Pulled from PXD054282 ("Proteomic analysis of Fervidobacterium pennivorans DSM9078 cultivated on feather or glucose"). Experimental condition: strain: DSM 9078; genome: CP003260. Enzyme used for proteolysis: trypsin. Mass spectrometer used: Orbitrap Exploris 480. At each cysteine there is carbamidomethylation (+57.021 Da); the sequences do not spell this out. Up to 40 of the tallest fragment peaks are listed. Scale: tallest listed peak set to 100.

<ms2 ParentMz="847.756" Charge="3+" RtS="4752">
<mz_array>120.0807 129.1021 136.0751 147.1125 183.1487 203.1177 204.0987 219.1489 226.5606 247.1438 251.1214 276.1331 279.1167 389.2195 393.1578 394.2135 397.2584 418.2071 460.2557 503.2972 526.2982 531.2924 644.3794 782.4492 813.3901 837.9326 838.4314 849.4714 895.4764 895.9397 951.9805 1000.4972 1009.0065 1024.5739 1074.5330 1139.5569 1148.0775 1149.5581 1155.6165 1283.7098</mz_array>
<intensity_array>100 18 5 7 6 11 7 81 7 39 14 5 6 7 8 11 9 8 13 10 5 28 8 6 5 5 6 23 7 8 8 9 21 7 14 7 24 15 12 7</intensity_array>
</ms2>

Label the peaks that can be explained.
120.0807 [immonium F], 129.1021 [y1-H2O], 147.1125 [y1], 219.1489 [a2], 247.1438 [b2], 251.1214 [int. FM-CO], 279.1167 [int. FM], 393.1578 [int. FMN], 394.2135 [b3], 397.2584 [y3], 526.2982 [y4], 782.4492 [y6], 837.9326 [y13(2+)], 838.4314 [y13(2+) 13C], 951.9805 [y15(2+)], 1000.4972 [y16-NH3(2+)], 1009.0065 [y16(2+)], 1024.5739 [y8], 1074.5330 [y17(2+)], 1139.5569 [y18-NH3(2+)], 1148.0775 [y18(2+)], 1155.6165 [y9], 1283.7098 [y10]

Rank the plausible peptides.
FVFMNLDDFEKMEIQKEHLK
Match probability: 0.99